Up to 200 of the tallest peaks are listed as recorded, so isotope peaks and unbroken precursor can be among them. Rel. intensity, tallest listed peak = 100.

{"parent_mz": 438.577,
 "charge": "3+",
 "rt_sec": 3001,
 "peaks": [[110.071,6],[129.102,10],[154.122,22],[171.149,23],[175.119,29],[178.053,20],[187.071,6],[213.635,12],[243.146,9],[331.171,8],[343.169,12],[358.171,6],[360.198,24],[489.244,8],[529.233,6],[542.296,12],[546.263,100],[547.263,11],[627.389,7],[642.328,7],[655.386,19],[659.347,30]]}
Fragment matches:
- y1 +R, 175.119
- y3 +NA, 360.198
- y4 +E, 489.244
- y5 +G, 546.263
- y6 +L, 659.347
- b2 +KN, 243.146
- b3 +D, 358.171
- b5 +LA, 542.296
- b6 +I, 655.386
- y3-NH3, 343.169
- y5-NH3, 529.233
- y6-NH3, 642.328
- internal-GE, 187.071
- y5 M+1, 547.263
Top candidate: KNDLAILGENAR
Probability correct: 0.99
Mods: none; Elemental formula: C55H96N18O19; Calculated mass: 1312.7099 Da; Matched intensity: 72%; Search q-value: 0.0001; Observed mass: 1312.709 Da

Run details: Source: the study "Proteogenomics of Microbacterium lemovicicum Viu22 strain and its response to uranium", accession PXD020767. Species of origin: Microbacterium sp. LEw-1055. Conditions of this sample: strain: Viu22. Proteins were digested with trypsin. The mass spectrometer used for acquisition was Q Exactive HF.